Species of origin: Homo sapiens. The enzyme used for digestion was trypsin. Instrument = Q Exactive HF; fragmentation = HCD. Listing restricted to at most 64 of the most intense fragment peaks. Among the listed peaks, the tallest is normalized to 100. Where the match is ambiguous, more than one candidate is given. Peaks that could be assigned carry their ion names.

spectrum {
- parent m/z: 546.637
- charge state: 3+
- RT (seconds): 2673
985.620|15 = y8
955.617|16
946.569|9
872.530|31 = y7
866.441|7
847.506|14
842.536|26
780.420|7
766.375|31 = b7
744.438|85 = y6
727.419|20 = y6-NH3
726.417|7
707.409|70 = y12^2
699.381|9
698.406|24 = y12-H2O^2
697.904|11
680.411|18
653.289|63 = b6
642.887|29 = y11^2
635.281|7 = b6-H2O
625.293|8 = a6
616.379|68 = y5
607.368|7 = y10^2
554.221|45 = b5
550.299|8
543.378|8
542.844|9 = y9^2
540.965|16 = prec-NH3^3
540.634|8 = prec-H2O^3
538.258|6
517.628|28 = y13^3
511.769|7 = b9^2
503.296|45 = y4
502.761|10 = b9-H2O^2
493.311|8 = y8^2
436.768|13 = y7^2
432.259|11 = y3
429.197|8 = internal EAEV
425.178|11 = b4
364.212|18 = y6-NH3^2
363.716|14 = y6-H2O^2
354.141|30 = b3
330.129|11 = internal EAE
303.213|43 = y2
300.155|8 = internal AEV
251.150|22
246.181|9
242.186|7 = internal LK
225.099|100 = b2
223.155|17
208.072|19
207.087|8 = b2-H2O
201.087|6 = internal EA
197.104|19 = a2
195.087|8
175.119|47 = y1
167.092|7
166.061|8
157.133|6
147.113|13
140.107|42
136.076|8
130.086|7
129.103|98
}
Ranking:
  SHEAEVLKQLAEKR	confident, 99%
Bond coverage: 13 of 13
Protein match: Stathmin (STMN1, P16949)
Position in protein: 63-76
Residues whose order the peaks leave open: none